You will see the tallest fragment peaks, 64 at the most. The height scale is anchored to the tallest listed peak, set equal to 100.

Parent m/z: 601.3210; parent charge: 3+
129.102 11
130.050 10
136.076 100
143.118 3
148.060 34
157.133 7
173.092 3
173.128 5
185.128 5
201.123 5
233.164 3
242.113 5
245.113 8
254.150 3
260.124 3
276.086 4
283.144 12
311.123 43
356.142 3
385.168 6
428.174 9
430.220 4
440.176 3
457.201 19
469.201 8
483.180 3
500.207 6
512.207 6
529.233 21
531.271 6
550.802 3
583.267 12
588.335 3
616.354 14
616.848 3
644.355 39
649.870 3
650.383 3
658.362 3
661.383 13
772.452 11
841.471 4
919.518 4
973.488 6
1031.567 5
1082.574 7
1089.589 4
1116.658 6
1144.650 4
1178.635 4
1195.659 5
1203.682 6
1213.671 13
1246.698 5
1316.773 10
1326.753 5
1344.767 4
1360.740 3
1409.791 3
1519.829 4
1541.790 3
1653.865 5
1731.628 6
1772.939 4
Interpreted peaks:
y(1)-H2O	130.050
imm Y	136.076
y(1)	148.060
AI-CO internal	157.133
TA internal	173.092
IS-CO internal	173.128
AI internal	185.128
IS internal	201.123
STA-H2O internal	242.113
STA internal	260.124
y(2)	311.123
b(3)	430.220
b(4)	531.271
b(5)	644.355
b(6)	772.452
b(7)-H2O	841.471
b(9)	1031.567
a(10)	1116.658
b(10)	1144.650
b(11)-H2O	1213.671
a(12)	1316.773
b(12)-H2O	1326.753
b(12)	1344.767
ID: RC[Carbamidomethyl]ITIKSTAISLFYE
Match probability: 99%
Elemental formula: C81H132N20O24S
Calculated mass: 1800.9444 Da
Precursor error: -1.8 ppm
Intensity explained: 57%
Bond coverage: 9 of 14
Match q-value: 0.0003
Protein: Elongation factor 2 (EEF2, P13639)
Residues: 66-80
Species: Homo sapiens
Order not fixed by the main ion series: R1-I3, S7-A9, S11-L12

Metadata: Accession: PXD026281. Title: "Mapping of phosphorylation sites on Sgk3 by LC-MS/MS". Source species: Homo sapiens. The sample: strain: HEK 293T cells (expression host); material: purified recombinant Sgk3 protein; extract: GluC digest. Proteins were subjected to digestion with Glu-C. MS used: Q Exactive. Note that fragments of known charge are reported as if singly charged.